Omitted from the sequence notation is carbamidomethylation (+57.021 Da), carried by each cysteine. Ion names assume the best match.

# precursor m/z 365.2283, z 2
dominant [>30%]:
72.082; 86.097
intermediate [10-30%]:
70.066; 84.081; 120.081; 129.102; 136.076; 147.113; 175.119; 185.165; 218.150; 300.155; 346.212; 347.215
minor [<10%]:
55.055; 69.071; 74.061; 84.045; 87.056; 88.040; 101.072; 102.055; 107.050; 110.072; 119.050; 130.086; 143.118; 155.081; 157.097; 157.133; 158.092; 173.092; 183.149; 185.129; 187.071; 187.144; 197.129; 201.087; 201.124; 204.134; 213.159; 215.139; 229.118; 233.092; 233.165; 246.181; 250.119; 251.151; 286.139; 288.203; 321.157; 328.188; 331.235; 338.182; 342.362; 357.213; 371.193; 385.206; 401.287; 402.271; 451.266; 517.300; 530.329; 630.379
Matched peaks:
mz,ion
147.113,y1 +K
246.181,y2 +V
630.379,y6
157.097,b2 +VG
385.206,b4 +DI
130.086,y1-NH3
129.102,a2
357.213,a4
185.165,internal IV-CO
201.124,internal DI-CO
213.159,internal IV
229.118,internal DI
286.139,internal GDI
328.188,internal DIV
72.082,Imm-V
84.081,Imm-K-NH3
86.097,Imm-L/I
88.040,Imm-D
Leading candidate: VGDIVVK
Probability correct: 0.85
Monoisotopic mass: 728.4432 Da | Mass error: -1.6 ppm | Bonds covered: 5 of 6 | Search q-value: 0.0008 | Neutral mass: 728.442 Da | Order not fixed by the main ion series: D3-I4

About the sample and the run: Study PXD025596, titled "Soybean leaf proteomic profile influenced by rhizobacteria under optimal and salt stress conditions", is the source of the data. Source species: Glycine max. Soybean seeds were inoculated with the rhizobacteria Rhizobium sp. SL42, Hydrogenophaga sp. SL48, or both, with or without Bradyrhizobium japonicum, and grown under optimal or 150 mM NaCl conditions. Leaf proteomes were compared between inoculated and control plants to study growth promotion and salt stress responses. Experimental condition: material: leaf; setting: growth chamber, vermiculite; time: 28 days after planting. Protein cleavage by trypsin. Acquisition was done on Q Exactive HF.